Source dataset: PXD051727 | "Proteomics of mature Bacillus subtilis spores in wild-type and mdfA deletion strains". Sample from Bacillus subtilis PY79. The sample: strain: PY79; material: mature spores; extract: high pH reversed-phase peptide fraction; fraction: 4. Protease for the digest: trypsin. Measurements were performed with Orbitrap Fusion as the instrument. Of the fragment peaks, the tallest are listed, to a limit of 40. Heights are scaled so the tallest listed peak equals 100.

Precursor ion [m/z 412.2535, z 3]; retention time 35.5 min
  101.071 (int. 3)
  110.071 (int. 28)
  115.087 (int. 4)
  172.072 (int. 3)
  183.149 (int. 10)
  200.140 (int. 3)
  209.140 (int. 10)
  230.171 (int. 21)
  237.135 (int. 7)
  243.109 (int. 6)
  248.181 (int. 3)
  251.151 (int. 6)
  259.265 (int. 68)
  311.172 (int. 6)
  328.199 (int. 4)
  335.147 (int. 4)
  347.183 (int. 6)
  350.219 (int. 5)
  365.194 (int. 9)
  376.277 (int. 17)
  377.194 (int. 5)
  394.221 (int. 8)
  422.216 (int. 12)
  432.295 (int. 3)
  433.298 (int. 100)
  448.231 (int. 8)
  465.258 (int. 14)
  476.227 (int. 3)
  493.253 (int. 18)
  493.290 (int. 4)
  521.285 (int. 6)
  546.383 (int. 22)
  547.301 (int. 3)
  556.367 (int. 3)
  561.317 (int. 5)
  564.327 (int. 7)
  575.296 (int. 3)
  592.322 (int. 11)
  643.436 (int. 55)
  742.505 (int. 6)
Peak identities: 376.277 is y1 +K(+229.16); 433.298 is y2 +G; 546.383 is y3 +I; 643.436 is y4 +P; 742.505 is y5 +V; 243.109 is b3 +AGN; 493.253 is b5 +IH; 592.322 is b6 +V; 476.227 is b5-NH3; 575.296 is b6-NH3; 101.071 is a2; 465.258 is a5; 564.327 is a6; 172.072 is GN internal; 209.140 is HV-CO internal; 237.135 is HV internal; 251.151 is IH internal; 350.219 is IHV internal; 365.194 is NIH internal; 422.216 is GNIH internal; 110.071 is imm(H); 230.171 is tag ion
Candidate: AGNIHVPIGK(+229.16), probability 0.99
PTMs: a TMT 6/10/11-plex tag on K10
Molecular formula: C53[13C]4H96N15[15N]O14
Theoretical neutral mass: 1233.7396 Da
Precursor error: -0.8 ppm
Intensity explained: 70%
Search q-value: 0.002
Protein: Large ribosomal subunit protein uL1 (rplA, Q06797)
Species: Bacillus subtilis
Precursor neutral mass: 1233.739 Da